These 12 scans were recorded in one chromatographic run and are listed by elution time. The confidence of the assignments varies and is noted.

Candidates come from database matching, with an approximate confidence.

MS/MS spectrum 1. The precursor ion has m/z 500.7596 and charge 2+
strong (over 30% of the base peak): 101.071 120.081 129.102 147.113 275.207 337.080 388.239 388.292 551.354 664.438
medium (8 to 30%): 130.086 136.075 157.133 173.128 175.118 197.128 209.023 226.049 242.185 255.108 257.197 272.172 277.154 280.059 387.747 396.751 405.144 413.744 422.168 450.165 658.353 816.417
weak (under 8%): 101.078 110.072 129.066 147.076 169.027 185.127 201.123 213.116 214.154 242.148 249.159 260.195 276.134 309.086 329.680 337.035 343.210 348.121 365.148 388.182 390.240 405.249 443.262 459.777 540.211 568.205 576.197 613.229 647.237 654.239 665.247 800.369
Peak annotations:
101.071 Q immonium
129.102 y1-H2O
130.086 y1-NH3
136.075 Y immonium
147.113 y1
209.023 b2
214.154 int QI-CO
242.148 int QI
242.185 int LK
249.159 int IY-CO
257.197 y2-H2O
275.207 y2
277.154 int IY
280.059 int C(+47.98)Q
309.086 a3
337.080 b3
388.239 y6-NH3^2
388.292 y3
390.240 int IYL
396.751 y6^2
405.249 int YLK
422.168 a4
450.165 b4
551.354 y4
613.229 b5
664.438 y5
Sequences that fit: {"GC(+47.98)QIYLKK": 0.90}

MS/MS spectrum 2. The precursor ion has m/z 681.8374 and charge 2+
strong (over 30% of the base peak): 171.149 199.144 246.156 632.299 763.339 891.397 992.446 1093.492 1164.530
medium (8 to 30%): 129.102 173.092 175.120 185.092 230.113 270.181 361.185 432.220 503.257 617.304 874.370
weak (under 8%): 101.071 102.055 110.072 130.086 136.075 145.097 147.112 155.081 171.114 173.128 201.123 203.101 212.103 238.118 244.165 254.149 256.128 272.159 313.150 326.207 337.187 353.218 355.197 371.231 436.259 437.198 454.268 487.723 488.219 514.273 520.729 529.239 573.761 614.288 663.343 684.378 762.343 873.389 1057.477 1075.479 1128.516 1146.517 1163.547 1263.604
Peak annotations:
101.071 Q immonium
145.097 int AT-CO
155.081 int AT-H2O
171.114 int VA
171.149 a2
173.092 int AT
175.120 y1
185.092 int TT-H2O
199.144 b2
203.101 int TT
212.103 int TQ-H2O
230.113 int TQ
246.156 y2
254.149 int VAT-H2O
270.181 b3
272.159 int VAT
353.218 b4-H2O
361.185 y3
371.231 b4
432.220 y4
437.198 y8-H2O^2
454.268 b5-H2O
487.723 y9-H2O^2
503.257 y5
573.761 y11-H2O^2
614.288 y6-H2O
632.299 y6
763.339 y7
873.389 y8-H2O
874.370 y8-NH3
891.397 y8
992.446 y9
1075.479 y10-H2O
1093.492 y10
1146.517 y11-H2O
1164.530 y11
1263.604 y12
Sequences that fit: {"VVATTQMQ(+0.98)AADAR": 0.99}

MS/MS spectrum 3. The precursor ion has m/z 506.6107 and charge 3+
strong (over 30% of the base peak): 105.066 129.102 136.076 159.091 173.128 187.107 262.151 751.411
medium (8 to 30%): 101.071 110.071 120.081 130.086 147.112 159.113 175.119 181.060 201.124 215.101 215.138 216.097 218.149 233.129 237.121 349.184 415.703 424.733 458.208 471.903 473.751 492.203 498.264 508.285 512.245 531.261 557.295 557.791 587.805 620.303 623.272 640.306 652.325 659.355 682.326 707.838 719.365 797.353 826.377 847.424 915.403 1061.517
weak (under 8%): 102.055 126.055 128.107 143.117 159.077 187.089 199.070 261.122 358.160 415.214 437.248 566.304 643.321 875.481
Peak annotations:
101.071 Q immonium
102.055 E immonium
129.102 y1-H2O
130.086 y1-NH3
147.112 y1
173.128 a2
201.124 b2
218.149 y2
557.295 y9-H2O^2
557.791 y9-NH3^2
566.304 y9^2
659.355 y11^2
875.481 y7
Sequences that fit: {"SISVQQEK(+57.02)ETIAK": 0.35}

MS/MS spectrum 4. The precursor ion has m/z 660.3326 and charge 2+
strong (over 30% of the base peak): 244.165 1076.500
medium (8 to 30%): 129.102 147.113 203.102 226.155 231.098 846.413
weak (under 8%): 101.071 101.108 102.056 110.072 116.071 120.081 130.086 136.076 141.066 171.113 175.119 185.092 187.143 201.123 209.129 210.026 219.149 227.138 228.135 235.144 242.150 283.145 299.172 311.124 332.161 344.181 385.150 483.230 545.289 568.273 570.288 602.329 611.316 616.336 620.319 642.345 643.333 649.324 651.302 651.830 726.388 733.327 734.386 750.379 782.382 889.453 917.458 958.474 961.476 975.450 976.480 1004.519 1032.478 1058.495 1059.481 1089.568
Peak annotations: none
Sequences that fit: unassigned

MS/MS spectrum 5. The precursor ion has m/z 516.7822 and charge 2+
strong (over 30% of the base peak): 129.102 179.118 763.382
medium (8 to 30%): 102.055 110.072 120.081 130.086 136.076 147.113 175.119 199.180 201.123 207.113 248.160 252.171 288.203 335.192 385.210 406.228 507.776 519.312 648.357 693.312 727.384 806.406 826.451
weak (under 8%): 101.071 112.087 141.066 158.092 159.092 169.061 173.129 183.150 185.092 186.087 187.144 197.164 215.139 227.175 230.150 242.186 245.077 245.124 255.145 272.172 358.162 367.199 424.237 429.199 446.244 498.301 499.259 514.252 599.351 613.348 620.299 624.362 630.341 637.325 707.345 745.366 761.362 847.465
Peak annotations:
102.055 E immonium
129.102 y1-H2O
130.086 y1-NH3
147.113 y1
230.150 y2-H2O
242.186 a2
248.160 y2
252.171 b2-H2O
335.192 y3
358.162 int DEL
367.199 b3-H2O
385.210 b3
406.228 y4
429.199 int DELA
446.244 y8^2
507.776 precursor-H2O^2
514.252 b4
519.312 y5
630.341 y6-H2O
648.357 y6
745.366 y7-H2O
763.382 y7
Sequences that fit: {"(+27.99)-LKDELASTK": 0.90}

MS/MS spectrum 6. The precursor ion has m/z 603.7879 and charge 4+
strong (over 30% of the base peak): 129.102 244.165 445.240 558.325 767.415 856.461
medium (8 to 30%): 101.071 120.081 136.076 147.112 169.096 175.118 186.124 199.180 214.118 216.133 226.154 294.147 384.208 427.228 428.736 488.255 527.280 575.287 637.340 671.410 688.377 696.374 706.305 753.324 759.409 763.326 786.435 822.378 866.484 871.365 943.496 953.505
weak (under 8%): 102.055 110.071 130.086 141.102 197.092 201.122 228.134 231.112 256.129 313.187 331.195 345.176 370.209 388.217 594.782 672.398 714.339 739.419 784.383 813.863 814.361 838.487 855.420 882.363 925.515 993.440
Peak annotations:
101.071 Q immonium
102.055 E immonium
129.102 y1-H2O
130.086 y1-NH3
147.112 y1
186.124 int GK
214.118 y5-H2O^2
216.133 b2
226.154 y2-H2O
228.134 int IGG
244.165 y2
313.187 y3-H2O
331.195 y3
345.176 b3
370.209 y4-H2O
388.217 y4
427.228 y5-H2O
445.240 y5
527.280 b5-H3PO4
558.325 y6
671.410 y7
706.305 b13^2
714.339 b14-H3PO4^2
753.324 b6
763.326 b14^2
784.383 b7-H3PO4
786.435 y8
813.863 b15^2
814.361 b15^2 M+1
822.378 b16-H3PO4^2
855.420 b8-H3PO4
871.365 b16^2
882.363 b7
Sequences that fit: {"SKES(+79.97)LQEAGKSDANTDLIGGSPK": 0.95}

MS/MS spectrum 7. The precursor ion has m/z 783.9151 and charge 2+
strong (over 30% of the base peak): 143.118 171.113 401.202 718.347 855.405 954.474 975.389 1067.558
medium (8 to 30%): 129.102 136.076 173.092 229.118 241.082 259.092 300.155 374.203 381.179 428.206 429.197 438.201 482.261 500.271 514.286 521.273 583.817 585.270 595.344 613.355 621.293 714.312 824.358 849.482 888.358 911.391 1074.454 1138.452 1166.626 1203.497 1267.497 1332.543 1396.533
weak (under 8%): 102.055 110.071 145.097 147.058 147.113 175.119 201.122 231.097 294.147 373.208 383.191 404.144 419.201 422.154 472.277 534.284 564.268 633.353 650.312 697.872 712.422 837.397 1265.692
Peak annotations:
102.055 E immonium
110.071 H immonium
145.097 a2
173.092 b2
175.119 y1
201.122 int EV-CO
229.118 int EV
300.155 int AEV
373.208 a4
383.191 b4-H2O
401.202 b4
419.201 y9-H2O^2
428.206 y9^2
472.277 a5
482.261 b5-H2O
500.271 b5
534.284 y11^2
564.268 y6
583.817 y12^2
595.344 b6-H2O
613.355 b6
621.293 y7
633.353 y13^2
697.872 y14^2
712.422 b7
718.347 y8
837.397 y9-H2O
849.482 b8
855.405 y9
954.474 y10
1067.558 y11
1166.626 y12
1265.692 y13
Sequences that fit: {"TAEVVLVHPGGGSTSR": 0.99}

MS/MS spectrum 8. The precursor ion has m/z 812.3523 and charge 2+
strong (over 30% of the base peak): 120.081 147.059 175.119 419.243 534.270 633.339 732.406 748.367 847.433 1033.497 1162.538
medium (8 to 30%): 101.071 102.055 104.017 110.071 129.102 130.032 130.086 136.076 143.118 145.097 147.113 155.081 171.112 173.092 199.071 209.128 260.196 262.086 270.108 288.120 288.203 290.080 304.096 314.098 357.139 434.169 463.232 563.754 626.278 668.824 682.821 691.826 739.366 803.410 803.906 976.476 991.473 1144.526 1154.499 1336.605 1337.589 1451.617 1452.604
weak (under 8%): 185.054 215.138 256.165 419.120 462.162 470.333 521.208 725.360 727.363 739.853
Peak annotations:
102.055 E immonium
145.097 a2
155.081 b2-H2O
173.092 b2
175.119 y1
262.086 int DC(+71.04)-CO
270.108 b3-H2O
288.120 b3
288.203 y2
290.080 int DC(+71.04)
304.096 int C(+71.04)E
419.120 int DC(+71.04)E
419.243 y3
434.169 a4
462.162 b4
534.270 y4
633.339 y5
732.406 y6
847.433 y7
976.476 y8
1033.497 y9
1144.526 y10-H2O
1162.538 y10
1451.617 y12
Sequences that fit: {"ATDC(+71.04)EGEDVVDMLR": 0.90}

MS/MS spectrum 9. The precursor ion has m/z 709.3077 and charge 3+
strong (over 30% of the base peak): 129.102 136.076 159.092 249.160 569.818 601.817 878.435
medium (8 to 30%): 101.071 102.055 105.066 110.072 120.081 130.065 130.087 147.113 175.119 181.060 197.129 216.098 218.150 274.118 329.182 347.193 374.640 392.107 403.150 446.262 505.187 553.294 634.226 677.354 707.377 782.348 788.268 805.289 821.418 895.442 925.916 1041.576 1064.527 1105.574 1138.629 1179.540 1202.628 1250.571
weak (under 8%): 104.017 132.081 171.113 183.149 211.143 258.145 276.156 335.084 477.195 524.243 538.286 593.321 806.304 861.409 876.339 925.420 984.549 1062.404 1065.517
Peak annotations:
102.055 E immonium
120.081 F immonium
129.102 y1-H2O
130.087 y1-NH3
147.113 y1
159.092 W immonium
218.150 y2
329.182 y3-H2O
335.084 b2
347.193 y3
392.107 b3
446.262 y4
477.195 a4
505.187 b4
524.243 y9-NH3^2
593.321 y5
634.226 b5
707.377 y6
788.268 b7-NH3
805.289 b7
821.418 y7
861.409 y8-NH3
876.339 b8
878.435 y8
1062.404 b10
1064.527 y9
1179.540 y10
1250.571 y11
Sequences that fit: {"C(+71.04)C(+57.02)GLENGAADWGNNFVEAK": 0.90}

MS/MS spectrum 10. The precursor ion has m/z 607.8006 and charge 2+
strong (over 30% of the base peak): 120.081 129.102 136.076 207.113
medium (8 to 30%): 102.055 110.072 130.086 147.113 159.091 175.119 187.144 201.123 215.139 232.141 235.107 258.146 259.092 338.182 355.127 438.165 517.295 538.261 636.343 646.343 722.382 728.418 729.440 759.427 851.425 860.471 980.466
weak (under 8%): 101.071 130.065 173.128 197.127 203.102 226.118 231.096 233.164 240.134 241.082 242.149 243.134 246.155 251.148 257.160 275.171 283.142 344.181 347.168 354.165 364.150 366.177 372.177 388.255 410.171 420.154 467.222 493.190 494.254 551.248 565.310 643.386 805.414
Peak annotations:
101.071 Q immonium
102.055 E immonium
129.102 y1-H2O
130.086 y1-NH3
136.076 Y immonium
147.113 y1
257.160 y2-H2O
258.146 y2-NH3
275.171 y2
344.181 int TLE
354.165 int LEE-H2O
355.127 b2
372.177 int LEE
388.255 y3
438.165 b3-H2O
517.295 y4
551.248 b4-H2O
646.343 y5
759.427 y6
860.471 y7
Sequences that fit: {"(+27.99)-YYTLEEIQK": 0.85}

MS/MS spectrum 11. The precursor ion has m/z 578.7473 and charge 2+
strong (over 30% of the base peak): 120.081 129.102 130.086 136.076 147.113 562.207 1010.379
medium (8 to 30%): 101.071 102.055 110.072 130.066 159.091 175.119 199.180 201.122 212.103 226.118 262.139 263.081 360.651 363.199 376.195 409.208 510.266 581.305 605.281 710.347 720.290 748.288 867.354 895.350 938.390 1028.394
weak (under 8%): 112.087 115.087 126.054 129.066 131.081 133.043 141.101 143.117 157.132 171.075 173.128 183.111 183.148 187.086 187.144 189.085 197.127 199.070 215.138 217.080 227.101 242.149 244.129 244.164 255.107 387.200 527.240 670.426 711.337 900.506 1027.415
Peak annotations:
112.087 R-NH3 immonium
120.081 F immonium
129.102 y1-H2O
130.086 y1-NH3
147.113 y1
159.091 W immonium
244.129 y2-H2O
262.139 y2
263.081 a2
376.195 y5^2
409.208 y3
562.207 b4
605.281 int FDRW
720.290 a5
748.288 b5
867.354 a6
895.350 b6
1010.379 b7
Sequences that fit: {"C(+39.99)FDRWFDK": 0.55}

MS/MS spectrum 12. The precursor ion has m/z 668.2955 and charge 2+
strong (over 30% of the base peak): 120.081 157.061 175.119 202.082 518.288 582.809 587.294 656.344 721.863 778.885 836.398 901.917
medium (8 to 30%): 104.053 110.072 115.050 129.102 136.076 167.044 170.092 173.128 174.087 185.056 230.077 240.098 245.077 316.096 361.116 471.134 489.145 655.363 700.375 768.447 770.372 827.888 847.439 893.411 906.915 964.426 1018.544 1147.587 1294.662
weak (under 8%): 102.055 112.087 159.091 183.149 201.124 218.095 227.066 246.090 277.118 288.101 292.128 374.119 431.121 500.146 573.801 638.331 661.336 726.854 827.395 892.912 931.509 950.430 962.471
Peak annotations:
102.055 E immonium
112.087 R-NH3 immonium
120.081 F immonium
159.091 W immonium
175.119 y1
227.066 b2-H2O
245.077 b2
374.119 b3
471.134 b4-H2O
489.145 b4
587.294 y4
700.375 y5
847.439 y6
962.471 y7
Sequences that fit: {"(+27.99)-SEEDFLPWER": 0.55, "S(+27.99)EEDFLPWER": 0.20}
Localization is not certain.

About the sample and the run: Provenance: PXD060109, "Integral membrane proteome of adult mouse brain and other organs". The sample was taken from Mus musculus. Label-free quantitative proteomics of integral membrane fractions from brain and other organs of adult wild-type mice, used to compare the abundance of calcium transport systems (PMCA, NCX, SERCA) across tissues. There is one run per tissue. Sample conditions: genotype: wild type; material: intestine; extract: integral membrane fraction (carbonate-extracted); time: adult. The digestion used trypsin.